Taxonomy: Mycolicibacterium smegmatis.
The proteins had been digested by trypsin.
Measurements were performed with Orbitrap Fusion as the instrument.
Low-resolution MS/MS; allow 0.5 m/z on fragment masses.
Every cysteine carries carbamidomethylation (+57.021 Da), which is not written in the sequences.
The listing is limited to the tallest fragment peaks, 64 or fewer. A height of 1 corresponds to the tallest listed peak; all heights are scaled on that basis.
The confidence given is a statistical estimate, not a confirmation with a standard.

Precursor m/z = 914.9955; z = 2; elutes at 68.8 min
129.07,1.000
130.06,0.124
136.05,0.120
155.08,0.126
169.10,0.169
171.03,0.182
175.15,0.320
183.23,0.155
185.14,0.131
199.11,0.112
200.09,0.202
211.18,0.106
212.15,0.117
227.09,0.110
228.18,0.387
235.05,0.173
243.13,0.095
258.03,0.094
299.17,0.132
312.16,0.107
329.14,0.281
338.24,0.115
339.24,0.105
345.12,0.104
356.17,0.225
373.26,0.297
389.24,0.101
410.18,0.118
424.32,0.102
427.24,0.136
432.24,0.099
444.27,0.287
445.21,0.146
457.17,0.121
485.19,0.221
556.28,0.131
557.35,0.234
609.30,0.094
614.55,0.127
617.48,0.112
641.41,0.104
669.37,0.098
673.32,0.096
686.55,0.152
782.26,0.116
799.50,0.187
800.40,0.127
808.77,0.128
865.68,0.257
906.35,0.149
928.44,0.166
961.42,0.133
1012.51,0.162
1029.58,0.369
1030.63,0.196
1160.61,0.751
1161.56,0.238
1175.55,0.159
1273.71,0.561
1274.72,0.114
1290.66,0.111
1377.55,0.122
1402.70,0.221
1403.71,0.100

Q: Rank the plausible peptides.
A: VKAQEIMTELEIAPTR
Chance of being right: 99%

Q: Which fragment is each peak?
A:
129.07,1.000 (unknown)
130.06,0.124 (unknown)
136.05,0.120 (unknown)
155.08,0.126 (unknown)
169.10,0.169 (unknown)
171.03,0.182 (unknown)
175.15,0.320 (y1+)
183.23,0.155 (unknown)
185.14,0.131 (unknown)
199.11,0.112 (unknown)
200.09,0.202 (unknown)
211.18,0.106 (b2-NH3+)
212.15,0.117 (unknown)
227.09,0.110 (unknown)
228.18,0.387 (b2+)
235.05,0.173 (unknown)
243.13,0.095 (unknown)
258.03,0.094 (unknown)
299.17,0.132 (b3+)
312.16,0.107 (unknown)
329.14,0.281 (unknown)
338.24,0.115 (unknown)
339.24,0.105 (unknown)
345.12,0.104 (unknown)
356.17,0.225 (y3-NH3+)
373.26,0.297 (y3+)
389.24,0.101 (unknown)
410.18,0.118 (b4-NH3+)
424.32,0.102 (unknown)
427.24,0.136 (b4+)
432.24,0.099 (unknown)
444.27,0.287 (y4+)
445.21,0.146 (unknown)
457.17,0.121 (unknown)
485.19,0.221 (unknown)
556.28,0.131 (b5+)
557.35,0.234 (y5+)
609.30,0.094 (unknown)
614.55,0.127 (unknown)
617.48,0.112 (unknown)
641.41,0.104 (a6+)
669.37,0.098 (b6+)
673.32,0.096 (unknown)
686.55,0.152 (unknown)
782.26,0.116 (unknown)
799.50,0.187 (y7+)
800.40,0.127 (b7+)
808.77,0.128 (unknown)
865.68,0.257 (y15++)
906.35,0.149 (unknown)
928.44,0.166 (y8+)
961.42,0.133 (unknown)
1012.51,0.162 (b9-H2O+ or y9-NH3+)
1029.58,0.369 (y9+)
1030.63,0.196 (unknown)
1160.61,0.751 (y10+)
1161.56,0.238 (y10+ iso1)
1175.55,0.159 (unknown)
1273.71,0.561 (y11+)
1274.72,0.114 (y11+ iso1)
1290.66,0.111 (unknown)
1377.55,0.122 (unknown)
1402.70,0.221 (y12+)
1403.71,0.100 (y12+ iso1)

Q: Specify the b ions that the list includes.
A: b2, b3, b4, b5, b6 and b7.

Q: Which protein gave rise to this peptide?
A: Integration host factor (mIHF, A0QWS8), residues 70 to 85.

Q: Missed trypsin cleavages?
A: The sequence shows 1: after K2.